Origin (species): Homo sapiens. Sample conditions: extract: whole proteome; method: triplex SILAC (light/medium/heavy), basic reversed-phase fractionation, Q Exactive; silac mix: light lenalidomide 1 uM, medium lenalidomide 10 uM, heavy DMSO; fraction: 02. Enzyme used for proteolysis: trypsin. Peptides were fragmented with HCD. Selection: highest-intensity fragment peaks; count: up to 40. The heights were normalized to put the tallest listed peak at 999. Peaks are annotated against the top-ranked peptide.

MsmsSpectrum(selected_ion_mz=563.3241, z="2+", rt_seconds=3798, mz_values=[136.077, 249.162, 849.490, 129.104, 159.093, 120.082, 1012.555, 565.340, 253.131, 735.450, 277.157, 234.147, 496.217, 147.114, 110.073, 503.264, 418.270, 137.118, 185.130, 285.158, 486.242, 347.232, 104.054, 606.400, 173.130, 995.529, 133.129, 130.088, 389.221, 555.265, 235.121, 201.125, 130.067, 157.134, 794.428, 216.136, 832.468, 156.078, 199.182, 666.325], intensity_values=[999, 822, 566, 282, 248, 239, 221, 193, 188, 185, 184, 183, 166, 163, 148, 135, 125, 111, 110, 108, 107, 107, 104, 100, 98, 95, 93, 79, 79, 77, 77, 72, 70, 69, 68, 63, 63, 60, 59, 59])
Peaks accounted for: 136.08 -> immonium Y, 249.16 -> a2, 849.49 -> y8, 129.10 -> y1-H2O, 120.08 -> immonium F, 1012.56 -> y9, 565.34 -> y5, 735.45 -> y7, 277.16 -> b2, 234.15 -> y2, 147.11 -> y1, 418.27 -> y4, 185.13 -> internal AI, 285.16 -> internal NGL, 347.23 -> y3, 173.13 -> internal IS-CO, 995.53 -> y9-NH3, 130.09 -> y1-NH3, 389.22 -> internal GLFA, 201.13 -> internal IS, 157.13 -> internal AI-CO, 216.14 -> y2-H2O, 832.47 -> y8-NH3
Suggested sequence: IYNGLFAISK
Probability: 99%
Formula: C54H84N12O14
Calculated monoisotopic mass: 1124.6230 Da
Precursor mass error: +9.5 ppm
Intensity explained: 73%
Protein: Kinesin-like protein KIF14 (KIF14, Q15058)
Neutral mass: 1124.634 Da